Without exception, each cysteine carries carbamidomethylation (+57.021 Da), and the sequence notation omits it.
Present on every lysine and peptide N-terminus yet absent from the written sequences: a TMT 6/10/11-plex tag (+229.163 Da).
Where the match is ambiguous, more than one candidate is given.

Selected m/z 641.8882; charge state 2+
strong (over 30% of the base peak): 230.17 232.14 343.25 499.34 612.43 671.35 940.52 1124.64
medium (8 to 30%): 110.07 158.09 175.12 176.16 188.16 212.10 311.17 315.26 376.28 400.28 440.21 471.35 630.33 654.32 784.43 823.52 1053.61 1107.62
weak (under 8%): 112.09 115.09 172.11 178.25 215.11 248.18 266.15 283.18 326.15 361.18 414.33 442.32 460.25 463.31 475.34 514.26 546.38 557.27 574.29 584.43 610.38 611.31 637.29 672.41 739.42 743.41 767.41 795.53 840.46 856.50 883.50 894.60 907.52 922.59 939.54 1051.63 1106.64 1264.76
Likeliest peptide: LGVIPNVEGR - 99%
Mods: only the fixed ones
Chemical formula: C54[13C]4H100N15[15N]O16
Precursor error: +0.8 ppm
Backbone bonds with an ion: 9 of 9
Protein match: NADPH:adrenodoxin oxidoreductase, mitochondrial (FDXR, P22570)
Position in protein: 377-386
Taxon: Homo sapiens
Order taken from the database: none
Peak labels: imm(R-NH3) at 112.09, y(1)-NH3 at 158.09, y(1) at 175.12, int(PN) at 212.10, y(2)-NH3 at 215.11, cleaved tag at 230.17, y(2) at 232.14, int(PNV) at 311.17, a(1) at 315.26, b(1) at 343.25, y(3) at 361.18, b(2) at 400.28, int(PNVE) at 440.21, y(4) at 460.25, a(3) at 471.35, b(3) at 499.34, y(5)-NH3 at 557.27, y(5) at 574.29, a(4) at 584.43, b(4) at 612.43, y(6)-NH3 at 654.32, y(6) at 671.35, y(7)-NH3 at 767.41, y(7) at 784.43, a(6) at 795.53, b(6) at 823.52, y(8) at 883.50, a(7) at 894.60, b(7) at 922.59, y(9) at 940.52, b(8) at 1051.63

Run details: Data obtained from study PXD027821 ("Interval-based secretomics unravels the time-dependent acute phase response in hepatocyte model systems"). Sample source (organism): Homo sapiens. The sample: material: secretome (cell culture supernatant). The peptides result from digestion with trypsin. The mass spectrometer used for acquisition was Q Exactive.